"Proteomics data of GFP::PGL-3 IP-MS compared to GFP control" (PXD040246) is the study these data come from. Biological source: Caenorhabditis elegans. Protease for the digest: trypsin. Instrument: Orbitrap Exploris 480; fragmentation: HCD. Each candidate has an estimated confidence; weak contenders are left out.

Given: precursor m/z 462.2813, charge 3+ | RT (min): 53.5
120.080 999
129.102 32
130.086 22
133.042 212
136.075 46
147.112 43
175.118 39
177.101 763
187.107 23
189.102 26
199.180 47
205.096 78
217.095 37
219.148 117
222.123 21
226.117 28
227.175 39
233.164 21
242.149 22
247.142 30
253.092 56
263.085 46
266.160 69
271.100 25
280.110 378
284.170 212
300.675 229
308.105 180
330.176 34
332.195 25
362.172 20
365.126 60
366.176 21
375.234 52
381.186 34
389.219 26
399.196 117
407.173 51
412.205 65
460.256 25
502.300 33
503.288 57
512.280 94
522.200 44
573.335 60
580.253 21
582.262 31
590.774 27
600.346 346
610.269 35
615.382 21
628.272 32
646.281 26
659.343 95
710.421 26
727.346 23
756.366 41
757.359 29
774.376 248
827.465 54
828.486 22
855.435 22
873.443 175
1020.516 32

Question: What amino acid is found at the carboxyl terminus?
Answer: Residue: arginine (R).

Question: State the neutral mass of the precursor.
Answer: Take the m/z, subtract 1.00728, multiply what remains by 3, and you get 1383.822 Da.

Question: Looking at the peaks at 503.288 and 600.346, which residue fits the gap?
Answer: A residue mass of 97.053, that of proline (P), matches the observed gap of 97.058.

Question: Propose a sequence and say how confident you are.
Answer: LLAFIGAVPQTVR
Confidence: secure

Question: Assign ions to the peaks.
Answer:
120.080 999 imm F
129.102 32 none
130.086 22 none
133.042 212 none
136.075 46 none
147.112 43 none
175.118 39 y1
177.101 763 none
187.107 23 none
189.102 26 none
199.180 47 a2
205.096 78 none
217.095 37 none
219.148 117 none
222.123 21 none
226.117 28 none
227.175 39 b2
233.164 21 none
242.149 22 internal IGA
247.142 30 none
253.092 56 none
263.085 46 none
266.160 69 none
271.100 25 none
280.110 378 none
284.170 212 none
300.675 229 y5^2+
308.105 180 none
330.176 34 none
332.195 25 internal LAF
362.172 20 none
365.126 60 none
366.176 21 none
375.234 52 y3
381.186 34 none
389.219 26 internal AFIG
399.196 117 none
407.173 51 none
412.205 65 none
460.256 25 none
502.300 33 none
503.288 57 y4
512.280 94 none
522.200 44 none
573.335 60 none
580.253 21 none
582.262 31 none
590.774 27 none
600.346 346 y5
610.269 35 none
615.382 21 b6
628.272 32 none
646.281 26 none
659.343 95 none
710.421 26 none
727.346 23 none
756.366 41 none
757.359 29 none
774.376 248 none
827.465 54 y8
828.486 22 none
855.435 22 none
873.443 175 none
1020.516 32 none

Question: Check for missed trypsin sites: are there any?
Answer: No, none.

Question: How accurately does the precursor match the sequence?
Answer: Error in ppm: -1.3 (calculated m/z 462.2819).

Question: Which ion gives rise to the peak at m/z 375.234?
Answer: mz=375.234; ion=y3; description=the last 3 residues (TVR), charge 1+

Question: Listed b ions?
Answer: b2 and b6.